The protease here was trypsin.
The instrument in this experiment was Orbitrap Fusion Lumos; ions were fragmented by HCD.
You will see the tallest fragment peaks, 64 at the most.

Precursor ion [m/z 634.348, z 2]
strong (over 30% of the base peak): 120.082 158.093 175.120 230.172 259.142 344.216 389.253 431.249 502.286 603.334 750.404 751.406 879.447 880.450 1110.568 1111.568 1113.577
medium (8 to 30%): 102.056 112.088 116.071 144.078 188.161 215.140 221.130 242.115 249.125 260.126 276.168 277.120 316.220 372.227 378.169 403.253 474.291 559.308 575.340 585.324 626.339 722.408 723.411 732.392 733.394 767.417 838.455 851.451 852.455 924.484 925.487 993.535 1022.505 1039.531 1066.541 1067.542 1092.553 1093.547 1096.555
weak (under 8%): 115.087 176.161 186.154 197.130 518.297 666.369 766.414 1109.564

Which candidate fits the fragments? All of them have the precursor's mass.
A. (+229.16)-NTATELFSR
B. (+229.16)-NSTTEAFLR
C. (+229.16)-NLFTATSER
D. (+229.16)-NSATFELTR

The answer is D, (+229.16)-NSATFELTR. Compare the matched b and y ions: 3 for A, 4 for B, 3 for C and 12 for D.

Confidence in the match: 99%
Peak identities: 102.056 = E immonium, 112.088 = R-NH3 immonium, 120.082 = F immonium, 158.093 = y1-NH3, 175.120 = y1, 197.130 = internal-LT-H2O, 215.140 = internal-LT, 221.130 = internal-TF-CO, 230.172 = tag ion, 242.115 = internal-SAT-H2O, 249.125 = internal-TF, 259.142 = y2-NH3, 260.126 = internal-SAT, 276.168 = y2, 277.120 = internal-FE, 316.220 = a1, 344.216 = b1, 372.227 = y3-NH3, 378.169 = internal-TFE, 389.253 = y3, 403.253 = a2, 431.249 = b2, 474.291 = a3, 502.286 = b3, 518.297 = y4, 575.340 = a4, 585.324 = b4-H2O, 603.334 = b4, 722.408 = a5, 732.392 = b5-H2O, 750.404 = b5, 766.414 = y6, 851.451 = a6, 879.447 = b6, 924.484 = y8